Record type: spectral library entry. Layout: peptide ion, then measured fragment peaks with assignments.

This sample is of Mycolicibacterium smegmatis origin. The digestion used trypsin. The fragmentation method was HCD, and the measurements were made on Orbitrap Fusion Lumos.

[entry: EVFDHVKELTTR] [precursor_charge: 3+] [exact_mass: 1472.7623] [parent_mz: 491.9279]
m/z	intensidad [%]	asignación
129.10	18
141.10	10
147.11	10
169.10	11
175.12	12	y1
183.11	33
201.12	21	a2
212.10	17
253.09	8
255.14	9
262.14	21
283.14	11
308.09	7
328.52	6
374.22	10	y6^2+
375.23	17
377.17	6
377.21	22	y3
435.23	56
485.92	37	p-18^3+
490.30	26	y4
538.30	54
549.80	20	y9^2+
575.31	6
587.31	6
614.33	8	y10-18^2+
619.34	21	y5
623.33	45	y10^2+
644.33	8
701.36	100
709.33	9	b6-18
738.37	9
747.43	24	y6
772.39	26
846.50	9	y7
1300.42	7
Confidence: 99%